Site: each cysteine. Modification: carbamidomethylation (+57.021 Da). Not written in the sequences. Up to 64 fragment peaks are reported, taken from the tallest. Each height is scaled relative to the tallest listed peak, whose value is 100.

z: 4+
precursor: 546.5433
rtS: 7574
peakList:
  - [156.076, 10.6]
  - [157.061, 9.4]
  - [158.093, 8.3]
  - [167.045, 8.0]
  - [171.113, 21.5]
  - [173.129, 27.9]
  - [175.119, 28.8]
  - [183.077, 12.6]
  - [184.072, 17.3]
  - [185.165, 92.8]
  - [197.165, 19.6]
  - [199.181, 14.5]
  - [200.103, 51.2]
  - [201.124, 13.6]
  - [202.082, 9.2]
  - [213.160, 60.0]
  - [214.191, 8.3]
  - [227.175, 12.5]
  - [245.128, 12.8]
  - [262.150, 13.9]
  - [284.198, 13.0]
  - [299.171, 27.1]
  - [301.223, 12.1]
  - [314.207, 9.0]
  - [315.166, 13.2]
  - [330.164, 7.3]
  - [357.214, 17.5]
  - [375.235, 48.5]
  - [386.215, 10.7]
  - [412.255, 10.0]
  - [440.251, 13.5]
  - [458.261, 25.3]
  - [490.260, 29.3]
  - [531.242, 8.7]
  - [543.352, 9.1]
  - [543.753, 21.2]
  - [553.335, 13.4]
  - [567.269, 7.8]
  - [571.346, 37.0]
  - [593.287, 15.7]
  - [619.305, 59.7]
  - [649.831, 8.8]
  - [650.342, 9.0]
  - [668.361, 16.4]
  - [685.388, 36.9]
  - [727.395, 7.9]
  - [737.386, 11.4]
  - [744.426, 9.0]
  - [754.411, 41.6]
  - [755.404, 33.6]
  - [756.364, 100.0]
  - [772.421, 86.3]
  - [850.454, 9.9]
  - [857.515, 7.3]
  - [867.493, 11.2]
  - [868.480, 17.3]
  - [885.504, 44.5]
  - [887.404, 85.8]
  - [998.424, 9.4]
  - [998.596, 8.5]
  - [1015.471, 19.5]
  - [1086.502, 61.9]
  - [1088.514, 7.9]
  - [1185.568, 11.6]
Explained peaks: y1 175.119, y2 262.150, y3 375.235, y4 490.260, y5 619.305, y6 756.364, y7 887.404, y8 1015.471, y9 1086.502, y9++ 543.753, y10 1185.568, y10++ 593.287, y11++ 649.831, b3 357.214, b4 458.261, b5 571.346, b6 685.388, b7 772.421, b8 885.504, b9 998.596, y1-NH3 158.093, b4-H2O 440.251, b5-H2O 553.335, b6-NH3 668.361, b7-H2O 754.411, b8-H2O 867.493, b8-NH3 868.480, a2 214.191, a5 543.352, a7 744.426, a8 857.515, internal VA 171.113, internal SL-CO 173.129, internal NS-H2O 184.072, internal LV-CO 185.165, internal LL-CO 199.181, internal AQ 200.103, internal SL 201.124, internal NS 202.082, internal LV 213.160, internal LL 227.175, internal LVA 284.198, internal VAQ 299.171, internal SLL 314.207, internal LNS 315.166, internal IDT 330.164, internal LVAQ 412.255
Likeliest peptide: KIDTLNSLLVAQMHEDLSR
Reliability: 99%
Also possible: none found
Modified residues: none | Theoretical neutral mass: 2182.1416 Da | Precursor mass error: +1.1 ppm | Matched intensity: 87% | Residues whose order the peaks leave open: K1-D3

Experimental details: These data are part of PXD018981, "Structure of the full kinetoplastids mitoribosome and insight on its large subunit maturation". Species listed for the study: Leishmania tarentolae and Trypanosoma cruzi cruzi. Proteins were proteolysed with trypsin. These are HCD spectra acquired on Q Exactive.